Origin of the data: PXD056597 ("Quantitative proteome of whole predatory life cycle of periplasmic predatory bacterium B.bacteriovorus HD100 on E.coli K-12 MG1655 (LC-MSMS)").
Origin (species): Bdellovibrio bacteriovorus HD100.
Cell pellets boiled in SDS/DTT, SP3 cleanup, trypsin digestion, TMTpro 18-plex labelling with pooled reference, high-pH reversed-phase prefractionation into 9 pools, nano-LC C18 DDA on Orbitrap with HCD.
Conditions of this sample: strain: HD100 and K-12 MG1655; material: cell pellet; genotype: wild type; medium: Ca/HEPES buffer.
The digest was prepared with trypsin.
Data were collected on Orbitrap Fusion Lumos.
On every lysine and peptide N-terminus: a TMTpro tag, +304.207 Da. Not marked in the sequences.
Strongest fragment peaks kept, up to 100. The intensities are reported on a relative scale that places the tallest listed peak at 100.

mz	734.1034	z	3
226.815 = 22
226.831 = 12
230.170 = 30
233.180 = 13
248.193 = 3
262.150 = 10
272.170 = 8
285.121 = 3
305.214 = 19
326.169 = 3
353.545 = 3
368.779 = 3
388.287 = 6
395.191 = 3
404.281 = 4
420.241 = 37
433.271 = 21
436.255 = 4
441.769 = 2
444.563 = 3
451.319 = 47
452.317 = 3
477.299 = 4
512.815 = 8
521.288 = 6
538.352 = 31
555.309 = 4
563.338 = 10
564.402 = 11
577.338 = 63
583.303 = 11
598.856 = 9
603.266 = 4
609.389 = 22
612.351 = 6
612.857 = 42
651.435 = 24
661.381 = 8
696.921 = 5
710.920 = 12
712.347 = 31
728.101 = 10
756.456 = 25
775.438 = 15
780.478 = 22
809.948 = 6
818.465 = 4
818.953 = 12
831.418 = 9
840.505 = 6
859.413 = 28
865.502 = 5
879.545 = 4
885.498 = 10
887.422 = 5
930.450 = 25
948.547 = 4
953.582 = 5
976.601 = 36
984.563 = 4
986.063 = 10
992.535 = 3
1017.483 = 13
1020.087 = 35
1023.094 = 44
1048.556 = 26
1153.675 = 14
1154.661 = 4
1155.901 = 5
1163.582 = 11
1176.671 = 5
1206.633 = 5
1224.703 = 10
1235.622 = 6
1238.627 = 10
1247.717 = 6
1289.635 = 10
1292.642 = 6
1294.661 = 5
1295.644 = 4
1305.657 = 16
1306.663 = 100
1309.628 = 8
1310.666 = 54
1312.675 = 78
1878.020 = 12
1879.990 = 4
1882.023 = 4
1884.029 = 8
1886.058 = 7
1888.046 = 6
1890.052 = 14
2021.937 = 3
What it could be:
#1 SEKAEAPVESLK [99%]
Calculated mass: 2199.2932 Da
Bonds covered: 10 of 11
Protein match: ATP-dependent RNA helicase (B9G79_16745, A0A1Z3NCA9)
Observed mass: 2199.288 Da
Residues whose order the peaks leave open: S1-E2
Fragment ions:
* 305.214 = cleaved tag
* 326.169 = int(PVE)
* 451.319 = y1
* 477.299 = b3^2
* 512.815 = b4^2
* 521.288 = b2
* 564.402 = y2
* 577.338 = b5^2
* 612.857 = b6^2
* 651.435 = y3
* 661.381 = b7^2
* 710.920 = b8^2
* 728.101 = prec-18^3
* 775.438 = b9^2
* 780.478 = y4
* 809.948 = b10-18^2
* 818.953 = b10^2
* 840.505 = y10^2
* 879.545 = y5
* 953.582 = b3
* 976.601 = y6
* 1153.675 = b5
* 1176.671 = y8
* 1224.703 = b6
* 1247.717 = y9
Likely co-fragmented peptide: DYEFASK (2+), giving y2 538.352, b2 583.303, y3 609.389, b3 712.347, y4 756.456, b4 859.413, y5 885.498, b5 930.450, b6 1017.483, y6 1048.556